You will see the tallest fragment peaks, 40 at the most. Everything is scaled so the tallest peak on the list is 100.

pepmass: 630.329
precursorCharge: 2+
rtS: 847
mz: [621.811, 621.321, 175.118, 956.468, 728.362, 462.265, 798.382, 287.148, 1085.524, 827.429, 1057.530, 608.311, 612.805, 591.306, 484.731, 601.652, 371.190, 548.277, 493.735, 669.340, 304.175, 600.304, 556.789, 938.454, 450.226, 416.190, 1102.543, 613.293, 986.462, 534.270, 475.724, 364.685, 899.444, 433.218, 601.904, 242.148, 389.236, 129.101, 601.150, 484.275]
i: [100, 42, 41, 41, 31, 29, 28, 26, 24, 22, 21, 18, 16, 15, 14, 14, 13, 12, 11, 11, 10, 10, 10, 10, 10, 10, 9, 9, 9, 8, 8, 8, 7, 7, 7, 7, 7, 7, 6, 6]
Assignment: FREVHETSVR - 0.99
Chemical formula: C54H86N18O17
Matched intensity: 77%
Bonds covered: 8 of 9
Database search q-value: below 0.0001
Protein: Transmembrane protein (TGME49_313080, A0A125YIQ9)
Location: 107-116
Observed mass: 1258.643 Da
Residues whose order the peaks leave open: T7-S8
Peak identities:
- precursor-NH3++, 621.81
- precursor-H2O++, 621.32
- y1, 175.12
- y8, 956.47
- y6, 728.36
- y4, 462.27
- b6, 798.38
- b2-NH3, 287.15
- b9, 1085.52
- y7, 827.43
- a9, 1057.53
- y5, 591.31
- b8-H2O++, 484.73
- y9-NH3++, 548.28
- b8++, 493.74
- b5, 669.34
- b2, 304.18
- y9++, 556.79
- y8-H2O, 938.45
- b3-NH3, 416.19
- b8, 986.46
- y6++, 364.69
- b3, 433.22

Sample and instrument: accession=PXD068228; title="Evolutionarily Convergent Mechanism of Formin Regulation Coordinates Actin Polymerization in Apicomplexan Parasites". Sampled organism(s): Toxoplasma gondii ME49. Sample details: strain: ME49; extract: in-gel tryptic digest. enzyme=trypsin. The instrument was Orbitrap Eclipse.